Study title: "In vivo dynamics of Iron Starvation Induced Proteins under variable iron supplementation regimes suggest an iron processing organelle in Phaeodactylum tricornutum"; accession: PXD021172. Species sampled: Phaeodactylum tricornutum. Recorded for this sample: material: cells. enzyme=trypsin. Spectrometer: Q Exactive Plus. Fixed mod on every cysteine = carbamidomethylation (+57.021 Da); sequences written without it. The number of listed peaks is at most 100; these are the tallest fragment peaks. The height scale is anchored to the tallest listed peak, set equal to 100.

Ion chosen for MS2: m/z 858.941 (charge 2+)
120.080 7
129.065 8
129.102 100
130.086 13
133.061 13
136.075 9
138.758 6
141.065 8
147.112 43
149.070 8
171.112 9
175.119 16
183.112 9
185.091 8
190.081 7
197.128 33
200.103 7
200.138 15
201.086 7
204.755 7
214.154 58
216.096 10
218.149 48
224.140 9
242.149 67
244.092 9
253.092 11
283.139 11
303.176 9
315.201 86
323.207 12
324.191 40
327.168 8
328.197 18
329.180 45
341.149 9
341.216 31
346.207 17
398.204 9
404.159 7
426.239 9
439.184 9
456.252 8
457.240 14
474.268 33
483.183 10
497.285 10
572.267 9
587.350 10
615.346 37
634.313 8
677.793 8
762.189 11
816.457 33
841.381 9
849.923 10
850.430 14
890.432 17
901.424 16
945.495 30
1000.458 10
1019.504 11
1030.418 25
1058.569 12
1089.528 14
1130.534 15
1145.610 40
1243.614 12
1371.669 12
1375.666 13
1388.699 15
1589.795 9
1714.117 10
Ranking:
1. KAENESLETQLQQAK	0.99
Mods: none | Elemental formula: C71H121N21O28 | Intensity explained: 44% | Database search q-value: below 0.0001 | Taxon: Phaeodactylum tricornutum | Precursor neutral mass: 1715.867 Da | Stretches of unproven order: K1-A2, N4-E5, T9-Q10
Identified fragments: 147.11 y1, 218.15 y2, 346.21 y3, 474.27 y4, 587.35 y5, 816.46 y7, 945.50 y8, 1058.57 y9, 1145.61 y10, 1388.70 y12, 200.14 b2, 329.18 b3, 572.27 b5, 901.42 b8, 1130.53 b10, 1243.61 b11, 1371.67 b12, 129.10 y1-18, 130.09 y1-17, 328.20 y3-18, 456.25 y4-18, 457.24 y4-17, 183.11 b2-17, 849.92 precursor-18^2, 850.43 precursor-17^2